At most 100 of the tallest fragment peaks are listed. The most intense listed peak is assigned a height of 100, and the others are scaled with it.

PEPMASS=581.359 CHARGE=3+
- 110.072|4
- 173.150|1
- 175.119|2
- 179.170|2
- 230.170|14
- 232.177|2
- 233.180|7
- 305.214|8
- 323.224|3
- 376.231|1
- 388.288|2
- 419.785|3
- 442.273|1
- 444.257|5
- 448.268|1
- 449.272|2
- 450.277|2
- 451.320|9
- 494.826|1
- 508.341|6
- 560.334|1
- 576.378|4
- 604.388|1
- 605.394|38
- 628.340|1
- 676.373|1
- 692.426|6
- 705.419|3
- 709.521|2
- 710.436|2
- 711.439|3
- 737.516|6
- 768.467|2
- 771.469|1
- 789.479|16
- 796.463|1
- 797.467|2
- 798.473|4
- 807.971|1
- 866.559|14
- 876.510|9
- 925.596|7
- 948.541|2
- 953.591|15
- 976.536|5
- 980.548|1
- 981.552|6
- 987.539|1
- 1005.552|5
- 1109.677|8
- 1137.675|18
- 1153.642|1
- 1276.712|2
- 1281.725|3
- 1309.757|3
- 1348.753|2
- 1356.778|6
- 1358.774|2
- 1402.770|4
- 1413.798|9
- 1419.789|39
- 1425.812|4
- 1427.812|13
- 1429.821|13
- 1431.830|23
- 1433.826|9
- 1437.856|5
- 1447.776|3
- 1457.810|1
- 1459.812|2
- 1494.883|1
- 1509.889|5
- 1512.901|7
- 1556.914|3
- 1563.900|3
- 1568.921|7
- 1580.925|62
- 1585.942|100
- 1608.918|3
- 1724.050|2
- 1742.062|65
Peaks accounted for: 1742.062 = parent, 605.394 = y3, 1137.675 = b5, 789.479 = y5, 953.591 = b3, 866.559 = b2, 876.510 = y6, 451.320 = y1, 1109.677 = a5, 305.214 = cleaved tag, 925.596 = a3, 692.426 = y4, 508.341 = y2, 737.516 = b1, 1005.552 = y7, 709.521 = a1, 987.539 = y7-H2O, 560.334 = b5-H2O++, 771.469 = y5-H2O
Sequences that fit:
- (tmtpro)-K(tmtpro)ESPSPGK(tmtpro) - confident
Calculated monoisotopic mass: 1741.0556 Da | Matched intensity: 36% | Backbone bonds with an ion: 7 of 7 | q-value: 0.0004

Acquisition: Organism: Python bivittatus. Sample details: material: heart ventricle tissue; mixed: pooled feeding timepoints (TMT multiplex). For digestion, trypsin was used. The mass spectrometer used for acquisition was Q Exactive HF-X. The software merged each recognised isotope cluster into one peak at charge 1.